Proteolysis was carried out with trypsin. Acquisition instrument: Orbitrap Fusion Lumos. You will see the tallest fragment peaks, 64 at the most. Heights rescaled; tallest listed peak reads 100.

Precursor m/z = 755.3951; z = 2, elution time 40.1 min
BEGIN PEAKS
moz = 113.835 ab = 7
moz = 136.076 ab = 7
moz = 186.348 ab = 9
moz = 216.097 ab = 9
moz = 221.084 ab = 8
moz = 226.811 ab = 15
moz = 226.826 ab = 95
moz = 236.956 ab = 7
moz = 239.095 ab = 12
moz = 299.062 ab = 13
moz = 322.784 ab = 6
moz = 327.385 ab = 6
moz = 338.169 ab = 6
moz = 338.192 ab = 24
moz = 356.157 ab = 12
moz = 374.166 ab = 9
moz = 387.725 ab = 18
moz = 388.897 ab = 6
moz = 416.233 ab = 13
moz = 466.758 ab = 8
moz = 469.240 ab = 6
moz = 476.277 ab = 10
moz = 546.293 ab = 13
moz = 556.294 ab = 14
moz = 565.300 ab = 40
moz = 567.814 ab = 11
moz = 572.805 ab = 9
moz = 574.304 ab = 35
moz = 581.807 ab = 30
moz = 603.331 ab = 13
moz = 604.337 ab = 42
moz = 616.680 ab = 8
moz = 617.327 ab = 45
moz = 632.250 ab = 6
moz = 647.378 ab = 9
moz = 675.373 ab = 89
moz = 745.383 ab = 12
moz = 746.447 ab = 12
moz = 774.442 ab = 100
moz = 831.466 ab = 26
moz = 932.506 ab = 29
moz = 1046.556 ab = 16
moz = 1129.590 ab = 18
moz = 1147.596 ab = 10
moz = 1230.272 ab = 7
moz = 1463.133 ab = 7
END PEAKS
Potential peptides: {"[TMTpro]-NGQAVGTNTIGSS": 0.99}
Modifications: a TMTpro tag on the N-terminus
Precursor error: +0.1 ppm
Intensity explained: 41%
Cleavages seen: 8 of 12
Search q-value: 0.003
Termini: one end was not made by the enzyme
Peak labels:
* 374.166 = int(GTNT)
* 476.277 = b2+
* 604.337 = b3+
* 647.378 = a4+
* 675.373 = b4+
* 746.447 = a5+
* 774.442 = b5+
* 831.466 = b6+
* 932.506 = b7+
* 1046.556 = b8+
* 1129.590 = b9-H2O+
* 1147.596 = b9+